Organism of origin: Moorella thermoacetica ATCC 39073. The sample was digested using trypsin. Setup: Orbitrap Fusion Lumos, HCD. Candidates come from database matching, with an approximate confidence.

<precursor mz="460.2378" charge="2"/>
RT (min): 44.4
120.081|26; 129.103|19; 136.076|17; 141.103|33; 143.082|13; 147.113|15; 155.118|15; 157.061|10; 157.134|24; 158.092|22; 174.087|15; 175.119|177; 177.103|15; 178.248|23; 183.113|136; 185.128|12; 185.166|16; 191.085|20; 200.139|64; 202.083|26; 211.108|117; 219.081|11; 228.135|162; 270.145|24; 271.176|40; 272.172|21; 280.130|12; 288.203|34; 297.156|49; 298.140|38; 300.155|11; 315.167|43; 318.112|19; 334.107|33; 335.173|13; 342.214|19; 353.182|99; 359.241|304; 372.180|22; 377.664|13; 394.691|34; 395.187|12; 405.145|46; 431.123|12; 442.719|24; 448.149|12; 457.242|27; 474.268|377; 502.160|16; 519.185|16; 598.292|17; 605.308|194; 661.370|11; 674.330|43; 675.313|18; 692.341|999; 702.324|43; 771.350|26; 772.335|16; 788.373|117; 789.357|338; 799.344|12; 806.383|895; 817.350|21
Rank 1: INSMDAIR, high
Monoisotopic mass: 918.4593 Da; Error: +1.9 ppm; Matched intensity: 85%; Bonds covered: 7 of 7; Protein match: Xylose isomerase (Moth_2026, Q2RGW7); Position in protein: 322-329; Species: Moorella thermoacetica; Measured neutral mass: 918.461 Da; Termini: one end was not made by the enzyme; Order taken from the database: none
Fragment annotation: 157.134 int. AI-CO, 158.092 y1-NH3, 174.087 int. NS-CO, 175.119 y1, 185.128 int. AI, 191.085 int. SM-CO, 200.139 a2, 202.083 int. NS, 211.108 b2-NH3, 219.081 int. SM, 228.135 b2, 271.176 y2-NH3, 288.203 y2, 297.156 b3-H2O, 298.140 b3-NH3, 300.155 int. DAI, 315.167 b3, 318.112 int. MDA, 334.107 int. SMD, 342.214 y3-NH3, 359.241 y3, 394.691 y7-H2O^2+, 405.145 int. SMDA, 448.149 int. NSMD, 457.242 y4-NH3, 474.268 y4, 605.308 y5, 674.330 y6-H2O, 675.313 y6-NH3, 692.341 y6, 788.373 y7-H2O, 789.357 y7-NH3, 806.383 y7